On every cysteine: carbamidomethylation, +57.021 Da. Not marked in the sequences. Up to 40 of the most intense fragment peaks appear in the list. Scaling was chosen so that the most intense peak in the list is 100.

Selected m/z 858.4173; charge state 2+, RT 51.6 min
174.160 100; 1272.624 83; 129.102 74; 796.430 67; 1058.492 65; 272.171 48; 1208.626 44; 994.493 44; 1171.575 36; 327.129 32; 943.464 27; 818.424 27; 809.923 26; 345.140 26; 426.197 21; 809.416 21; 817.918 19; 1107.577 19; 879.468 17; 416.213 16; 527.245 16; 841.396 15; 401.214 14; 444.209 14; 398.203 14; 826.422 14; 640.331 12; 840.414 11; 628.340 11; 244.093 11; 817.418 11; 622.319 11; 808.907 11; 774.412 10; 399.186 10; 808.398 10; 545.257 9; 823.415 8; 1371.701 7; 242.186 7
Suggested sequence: AGDTVTIDM[Oxidation]PANLEPR (firm, 99%)
Modified residues: oxidation on M9
Molecular formula: C71H118N20O27S
Theoretical neutral mass: 1714.8196 Da
Intensity explained: 64%
Cleavages seen: 10 of 15
Order not shown by the fragments: A1-D3, P10-A11, N12-L13, P15-R16
Assignments: 244.093: b3 | 272.171: y2 | 327.129: b4-H2O | 345.140: b4 | 401.214: y3 | 416.213: a5 | 426.197: b5-H2O | 444.209: b5 | 527.245: b6-H2O | 545.257: b6 | 622.319: internal PANLEP | 628.340: y5 | 640.331: b7-H2O | 796.430: y7 | 826.422: prec-CH4SO 2+ | 879.468: y8-CH4SO | 943.464: y8 | 994.493: y9-CH4SO | 1058.492: y9 | 1107.577: y10-CH4SO | 1171.575: y10 | 1208.626: y11-CH4SO | 1272.624: y11 | 1371.701: y12

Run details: Experimental condition: organism: Lactiplantibacillus plantarum; strain: PCM 2675; material: extracellular vesicles; medium: MRS agar. Protease: trypsin. Acquisition instrument: Q Exactive HF.